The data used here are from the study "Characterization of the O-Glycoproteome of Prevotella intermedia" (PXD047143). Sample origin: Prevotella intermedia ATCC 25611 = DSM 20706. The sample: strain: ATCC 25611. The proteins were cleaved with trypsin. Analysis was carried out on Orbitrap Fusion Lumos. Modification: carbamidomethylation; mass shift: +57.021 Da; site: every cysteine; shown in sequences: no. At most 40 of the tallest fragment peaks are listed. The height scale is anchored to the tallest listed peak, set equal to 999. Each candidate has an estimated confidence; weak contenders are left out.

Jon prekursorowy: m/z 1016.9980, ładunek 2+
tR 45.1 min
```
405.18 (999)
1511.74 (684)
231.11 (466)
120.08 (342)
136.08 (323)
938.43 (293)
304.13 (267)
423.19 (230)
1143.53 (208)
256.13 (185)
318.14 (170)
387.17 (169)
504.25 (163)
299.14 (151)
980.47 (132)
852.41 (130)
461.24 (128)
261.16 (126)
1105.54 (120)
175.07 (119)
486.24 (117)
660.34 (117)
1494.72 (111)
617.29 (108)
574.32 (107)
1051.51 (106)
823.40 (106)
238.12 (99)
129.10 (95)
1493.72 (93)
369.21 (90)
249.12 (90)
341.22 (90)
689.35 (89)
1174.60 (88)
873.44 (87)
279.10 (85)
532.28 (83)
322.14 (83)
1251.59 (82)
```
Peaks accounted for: 120.08 is immonium F | 129.10 is y1-H2O | 136.08 is immonium Y | 175.07 is b2 | 231.11 is internal FT-H2O | 238.12 is internal PGT-H2O | 249.12 is internal FT | 256.13 is internal PGT | 261.16 is y2 | 279.10 is internal YD | 304.13 is b3-H2O | 322.14 is b3 | 369.21 is internal PGTI | 405.18 is b4-H2O | 423.19 is b4 | 461.24 is y4 | 504.25 is b5-H2O | 532.28 is internal PGTIY | 574.32 is y5 | 660.34 is internal PGTIYQ | 689.35 is y6 | 852.41 is y7 | 980.47 is y8 | 1143.53 is y9 | 1493.72 is y13-H2O | 1494.72 is y13-NH3 | 1511.74 is y13
Match: SSFTVPGTIYQYDIAENK
P(correct): 99%
Next best: none
Formula: C92H137N21O31 | Calculated monoisotopic mass: 2031.9789 Da | Error: +1.2 ppm | Cleavages seen: 11 of 17 | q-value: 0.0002 | Precursor neutral mass: 2031.981 Da | Stretches of unproven order: P6-I9, A15-E16, N17-K18